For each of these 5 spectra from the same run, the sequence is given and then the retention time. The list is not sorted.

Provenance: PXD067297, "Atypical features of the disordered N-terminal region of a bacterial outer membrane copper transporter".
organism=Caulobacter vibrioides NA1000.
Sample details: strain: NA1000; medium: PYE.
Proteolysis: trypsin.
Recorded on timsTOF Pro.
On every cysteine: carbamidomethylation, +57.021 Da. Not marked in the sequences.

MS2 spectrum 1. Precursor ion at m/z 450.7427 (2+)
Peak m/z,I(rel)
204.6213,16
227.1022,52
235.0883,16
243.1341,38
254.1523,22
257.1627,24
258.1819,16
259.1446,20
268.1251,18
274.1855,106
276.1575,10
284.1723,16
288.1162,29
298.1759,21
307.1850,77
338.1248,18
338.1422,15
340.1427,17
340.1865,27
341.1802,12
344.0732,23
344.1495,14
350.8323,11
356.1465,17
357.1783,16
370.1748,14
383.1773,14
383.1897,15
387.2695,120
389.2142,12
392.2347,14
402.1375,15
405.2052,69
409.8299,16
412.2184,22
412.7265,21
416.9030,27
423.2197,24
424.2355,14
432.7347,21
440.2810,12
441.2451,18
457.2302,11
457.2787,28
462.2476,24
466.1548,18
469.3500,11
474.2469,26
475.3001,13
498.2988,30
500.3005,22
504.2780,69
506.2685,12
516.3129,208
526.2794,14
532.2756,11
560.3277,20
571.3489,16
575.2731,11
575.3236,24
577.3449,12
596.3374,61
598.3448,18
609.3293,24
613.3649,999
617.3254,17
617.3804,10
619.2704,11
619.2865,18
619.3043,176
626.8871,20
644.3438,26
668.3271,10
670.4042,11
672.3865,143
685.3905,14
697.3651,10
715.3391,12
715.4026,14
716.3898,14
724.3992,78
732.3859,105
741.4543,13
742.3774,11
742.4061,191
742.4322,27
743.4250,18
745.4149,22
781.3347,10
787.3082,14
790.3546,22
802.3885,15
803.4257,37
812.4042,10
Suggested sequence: SAEPEIVR (0.99)
Annotated peaks: 274.1855: y2 | 387.2695: y3 | 516.3129: y4 | 613.3649: y5 | 307.1850: y5++ | 742.4061: y6 | 288.1162: b3 | 257.1627: y2-NH3 | 498.2988: y4-H2O | 596.3374: y5-NH3 | 298.1759: y5-H2O++ | 724.3992: y6-H2O | 227.1022: internal-EP | 243.1341: internal-EI | 340.1865: internal-PEI | 356.1465: internal-EPE
Eluted at 18.5 min

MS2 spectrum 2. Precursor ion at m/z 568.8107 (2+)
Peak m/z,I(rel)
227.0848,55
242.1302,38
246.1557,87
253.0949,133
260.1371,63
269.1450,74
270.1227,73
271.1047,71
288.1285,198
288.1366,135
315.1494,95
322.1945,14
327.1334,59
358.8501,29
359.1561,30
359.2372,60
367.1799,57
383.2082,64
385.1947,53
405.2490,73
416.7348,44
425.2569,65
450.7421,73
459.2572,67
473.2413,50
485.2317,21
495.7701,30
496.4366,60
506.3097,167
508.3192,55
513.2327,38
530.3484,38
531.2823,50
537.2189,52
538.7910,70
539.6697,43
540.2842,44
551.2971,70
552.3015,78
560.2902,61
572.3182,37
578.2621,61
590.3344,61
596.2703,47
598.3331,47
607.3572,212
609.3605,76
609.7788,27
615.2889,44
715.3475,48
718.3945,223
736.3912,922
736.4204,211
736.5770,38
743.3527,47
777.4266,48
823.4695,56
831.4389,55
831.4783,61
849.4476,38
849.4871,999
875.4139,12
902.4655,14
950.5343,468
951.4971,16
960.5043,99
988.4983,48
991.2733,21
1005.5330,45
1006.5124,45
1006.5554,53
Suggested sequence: WTLETFLAR (0.99)
Annotated peaks: 246.1557: y2 | 359.2372: y3 | 506.3097: y4 | 607.3572: y5 | 736.3912: y6 | 849.4871: y7 | 950.5343: y8 | 288.1366: b2 | 590.3344: y5-NH3 | 718.3945: y6-H2O | 831.4783: y7-H2O | 416.7348: y7-NH3++ | 270.1227: b2-H2O | 383.2082: b3-H2O | 260.1371: a2 | 560.2902: prec-NH3++
Eluted at 50.2 min

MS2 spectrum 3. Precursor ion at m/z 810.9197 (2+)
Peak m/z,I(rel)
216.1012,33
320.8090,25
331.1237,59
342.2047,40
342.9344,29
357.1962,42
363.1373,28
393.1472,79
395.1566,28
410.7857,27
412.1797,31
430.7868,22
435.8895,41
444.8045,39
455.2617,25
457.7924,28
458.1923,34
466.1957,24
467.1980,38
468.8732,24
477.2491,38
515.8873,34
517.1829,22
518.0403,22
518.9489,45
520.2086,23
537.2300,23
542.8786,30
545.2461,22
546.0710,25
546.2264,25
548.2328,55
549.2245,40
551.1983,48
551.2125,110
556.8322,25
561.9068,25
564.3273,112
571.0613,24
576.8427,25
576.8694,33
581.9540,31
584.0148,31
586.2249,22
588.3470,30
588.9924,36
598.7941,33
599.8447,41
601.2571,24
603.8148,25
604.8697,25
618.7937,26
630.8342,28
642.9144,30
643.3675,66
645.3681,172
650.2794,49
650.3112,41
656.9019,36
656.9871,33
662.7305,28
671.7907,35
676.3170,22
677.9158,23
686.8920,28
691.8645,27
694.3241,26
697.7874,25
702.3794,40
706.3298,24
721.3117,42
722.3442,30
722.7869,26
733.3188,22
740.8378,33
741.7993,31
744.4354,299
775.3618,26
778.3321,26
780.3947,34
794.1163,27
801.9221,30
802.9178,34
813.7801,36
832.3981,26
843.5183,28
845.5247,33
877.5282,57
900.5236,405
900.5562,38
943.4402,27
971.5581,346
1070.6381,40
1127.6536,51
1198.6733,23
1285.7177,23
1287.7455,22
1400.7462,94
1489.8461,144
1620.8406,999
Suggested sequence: GYDSAGVAGVVGGKVER (0.99)
Annotated peaks: 588.3470: y5 | 645.3681: y6 | 744.4354: y7 | 843.5183: y8 | 900.5236: y9 | 971.5581: y10 | 1070.6381: y11 | 1127.6536: y12 | 564.3273: y12++ | 1198.6733: y13 | 599.8447: y13++ | 1285.7177: y14 | 643.3675: y14++ | 1400.7462: y15 | 551.2125: b6 | 650.2794: b7 | 721.3117: b8 | 778.3321: b9 | 691.8645: y15-H2O++ | 801.9221: prec-H2O++ | 1620.8406: prec | 331.1237: internal-DSAG
Eluted at 26.2 min

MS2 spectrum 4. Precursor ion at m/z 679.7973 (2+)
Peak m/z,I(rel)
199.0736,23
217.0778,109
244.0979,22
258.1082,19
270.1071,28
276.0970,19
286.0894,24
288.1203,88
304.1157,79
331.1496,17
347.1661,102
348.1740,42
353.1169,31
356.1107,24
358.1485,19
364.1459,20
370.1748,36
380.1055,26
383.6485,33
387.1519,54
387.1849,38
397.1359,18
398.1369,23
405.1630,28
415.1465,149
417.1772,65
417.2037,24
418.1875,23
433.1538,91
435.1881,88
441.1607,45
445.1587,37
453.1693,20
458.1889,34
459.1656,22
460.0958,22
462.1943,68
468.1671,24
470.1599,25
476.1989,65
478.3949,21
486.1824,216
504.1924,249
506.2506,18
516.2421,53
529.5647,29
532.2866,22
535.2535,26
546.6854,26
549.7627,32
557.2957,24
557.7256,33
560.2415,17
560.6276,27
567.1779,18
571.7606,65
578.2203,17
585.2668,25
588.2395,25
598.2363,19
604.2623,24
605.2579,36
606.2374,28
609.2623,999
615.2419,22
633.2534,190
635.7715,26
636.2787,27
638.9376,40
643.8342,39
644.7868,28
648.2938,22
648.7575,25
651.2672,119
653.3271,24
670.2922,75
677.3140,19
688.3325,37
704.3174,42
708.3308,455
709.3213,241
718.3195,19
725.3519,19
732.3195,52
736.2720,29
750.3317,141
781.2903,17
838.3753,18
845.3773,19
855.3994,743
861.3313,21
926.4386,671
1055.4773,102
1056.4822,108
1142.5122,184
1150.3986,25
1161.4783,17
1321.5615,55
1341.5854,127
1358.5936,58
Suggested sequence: SESEAFVFDDGR (0.99)
Annotated peaks: 347.1661: y3 | 462.1943: y4 | 609.2623: y5 | 708.3308: y6 | 855.3994: y7 | 926.4386: y8 | 1055.4773: y9 | 1142.5122: y10 | 571.7606: y10++ | 636.2787: y11++ | 217.0778: b2 | 304.1157: b3 | 433.1538: b4 | 504.1924: b5 | 651.2672: b6 | 750.3317: b7 | 838.3753: y7-NH3 | 199.0736: b2-H2O | 415.1465: b4-H2O | 486.1824: b5-H2O | 633.2534: b6-H2O | 732.3195: b7-H2O | 405.1630: a4 | 476.1989: a5 | 1358.5936: prec | 270.1071: internal-SEA-H2O | 288.1203: internal-SEA | 435.1881: internal-SEAF | 1056.4822: y9 iso1
Eluted at 32.7 min

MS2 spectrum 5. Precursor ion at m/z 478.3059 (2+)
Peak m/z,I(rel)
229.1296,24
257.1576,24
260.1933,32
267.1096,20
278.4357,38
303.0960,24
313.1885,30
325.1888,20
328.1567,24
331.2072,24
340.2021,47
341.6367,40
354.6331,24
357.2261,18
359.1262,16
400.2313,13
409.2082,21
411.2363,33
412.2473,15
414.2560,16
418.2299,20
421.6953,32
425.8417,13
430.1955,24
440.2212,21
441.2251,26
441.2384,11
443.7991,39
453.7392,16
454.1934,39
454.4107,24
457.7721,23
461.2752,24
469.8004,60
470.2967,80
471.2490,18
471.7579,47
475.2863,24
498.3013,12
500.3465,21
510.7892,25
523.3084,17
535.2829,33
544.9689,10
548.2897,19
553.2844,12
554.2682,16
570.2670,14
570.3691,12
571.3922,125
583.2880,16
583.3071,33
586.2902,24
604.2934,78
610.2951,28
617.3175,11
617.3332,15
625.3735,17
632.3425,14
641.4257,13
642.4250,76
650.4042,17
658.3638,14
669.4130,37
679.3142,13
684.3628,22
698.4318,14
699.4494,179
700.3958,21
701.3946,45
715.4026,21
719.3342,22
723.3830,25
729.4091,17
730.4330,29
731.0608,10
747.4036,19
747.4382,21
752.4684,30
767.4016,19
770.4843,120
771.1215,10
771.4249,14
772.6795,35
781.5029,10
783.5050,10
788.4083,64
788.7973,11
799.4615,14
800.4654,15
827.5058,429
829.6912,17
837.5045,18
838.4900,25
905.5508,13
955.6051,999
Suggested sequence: KGAGAALVIR (0.99)
Annotated peaks: 500.3465: y4 | 571.3922: y5 | 642.4250: y6 | 699.4494: y7 | 770.4843: y8 | 827.5058: y9 | 414.2560: y9++ | 257.1576: b3 | 781.5029: b9 | 650.4042: b8-H2O | 955.6051: prec
Eluted at 20.1 min